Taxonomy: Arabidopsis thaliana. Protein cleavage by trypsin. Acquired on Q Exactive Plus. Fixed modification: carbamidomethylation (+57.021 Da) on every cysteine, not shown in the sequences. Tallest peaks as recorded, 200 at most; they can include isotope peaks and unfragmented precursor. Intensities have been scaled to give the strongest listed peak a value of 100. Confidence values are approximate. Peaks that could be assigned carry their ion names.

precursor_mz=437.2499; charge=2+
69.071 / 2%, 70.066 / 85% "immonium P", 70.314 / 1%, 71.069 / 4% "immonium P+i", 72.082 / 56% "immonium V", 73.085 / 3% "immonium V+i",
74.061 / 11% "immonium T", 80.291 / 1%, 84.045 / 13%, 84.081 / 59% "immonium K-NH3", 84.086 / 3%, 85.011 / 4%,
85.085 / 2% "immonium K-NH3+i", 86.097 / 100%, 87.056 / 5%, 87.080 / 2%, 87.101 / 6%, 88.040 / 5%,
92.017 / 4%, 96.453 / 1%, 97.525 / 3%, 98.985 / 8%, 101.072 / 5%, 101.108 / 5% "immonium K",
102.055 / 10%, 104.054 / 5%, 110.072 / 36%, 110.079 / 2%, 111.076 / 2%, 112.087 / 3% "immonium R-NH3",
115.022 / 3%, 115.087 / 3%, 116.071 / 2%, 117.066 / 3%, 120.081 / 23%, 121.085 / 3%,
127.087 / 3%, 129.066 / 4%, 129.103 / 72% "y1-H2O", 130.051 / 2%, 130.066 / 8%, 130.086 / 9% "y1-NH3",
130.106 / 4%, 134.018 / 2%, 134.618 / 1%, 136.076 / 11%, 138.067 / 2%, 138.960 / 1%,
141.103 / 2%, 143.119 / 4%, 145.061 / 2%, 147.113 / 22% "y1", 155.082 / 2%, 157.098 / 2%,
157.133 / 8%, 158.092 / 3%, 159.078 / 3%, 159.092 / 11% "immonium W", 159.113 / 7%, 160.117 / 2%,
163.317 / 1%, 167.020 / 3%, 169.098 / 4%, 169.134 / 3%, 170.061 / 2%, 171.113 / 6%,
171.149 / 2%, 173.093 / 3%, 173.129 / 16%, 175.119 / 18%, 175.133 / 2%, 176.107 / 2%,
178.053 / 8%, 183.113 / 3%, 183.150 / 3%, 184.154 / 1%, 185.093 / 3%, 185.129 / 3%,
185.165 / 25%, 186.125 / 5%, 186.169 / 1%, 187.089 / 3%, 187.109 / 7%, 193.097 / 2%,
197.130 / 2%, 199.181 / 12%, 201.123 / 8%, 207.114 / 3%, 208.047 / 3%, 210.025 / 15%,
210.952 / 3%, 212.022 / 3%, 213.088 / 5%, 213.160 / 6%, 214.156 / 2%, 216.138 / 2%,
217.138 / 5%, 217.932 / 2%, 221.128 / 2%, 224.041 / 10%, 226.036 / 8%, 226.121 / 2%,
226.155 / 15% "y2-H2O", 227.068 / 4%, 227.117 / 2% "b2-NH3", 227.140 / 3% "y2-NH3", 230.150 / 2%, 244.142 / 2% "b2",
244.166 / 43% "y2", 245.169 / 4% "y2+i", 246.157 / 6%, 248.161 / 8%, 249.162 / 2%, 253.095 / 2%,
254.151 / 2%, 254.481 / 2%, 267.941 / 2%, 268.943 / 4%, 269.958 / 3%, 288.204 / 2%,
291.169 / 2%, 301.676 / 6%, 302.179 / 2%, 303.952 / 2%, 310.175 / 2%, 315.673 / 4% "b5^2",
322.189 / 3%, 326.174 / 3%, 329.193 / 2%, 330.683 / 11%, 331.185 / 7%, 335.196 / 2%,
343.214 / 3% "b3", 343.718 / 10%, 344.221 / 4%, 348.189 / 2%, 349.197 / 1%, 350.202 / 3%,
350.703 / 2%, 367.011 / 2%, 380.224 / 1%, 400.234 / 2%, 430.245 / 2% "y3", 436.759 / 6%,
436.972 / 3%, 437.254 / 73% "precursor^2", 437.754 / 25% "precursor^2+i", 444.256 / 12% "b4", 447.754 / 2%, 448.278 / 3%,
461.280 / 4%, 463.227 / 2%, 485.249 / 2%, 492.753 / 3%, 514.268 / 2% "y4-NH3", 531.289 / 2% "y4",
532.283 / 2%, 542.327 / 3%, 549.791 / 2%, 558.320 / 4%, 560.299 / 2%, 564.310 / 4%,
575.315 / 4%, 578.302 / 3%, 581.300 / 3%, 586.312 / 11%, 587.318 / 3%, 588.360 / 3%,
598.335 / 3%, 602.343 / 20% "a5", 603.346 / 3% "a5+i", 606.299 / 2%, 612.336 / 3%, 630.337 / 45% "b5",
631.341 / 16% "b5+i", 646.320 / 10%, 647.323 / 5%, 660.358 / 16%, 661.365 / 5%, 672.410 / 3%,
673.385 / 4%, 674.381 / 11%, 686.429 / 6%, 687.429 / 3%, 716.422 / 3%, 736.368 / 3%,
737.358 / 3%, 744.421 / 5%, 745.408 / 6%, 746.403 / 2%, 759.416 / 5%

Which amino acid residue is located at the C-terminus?
K, that is, lysine.

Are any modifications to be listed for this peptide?
No, there is none to report.

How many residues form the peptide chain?
Its length is 7 residues.

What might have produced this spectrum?
SRVTWPK
Match confidence: 95%
Other candidates: none found

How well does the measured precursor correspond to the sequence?
Calculation gives m/z 437.2507, hence an error of -1.8 ppm.

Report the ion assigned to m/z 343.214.
m/z 343.214 is identified as b3, representing the first 3 residues (SRV), charge 1+.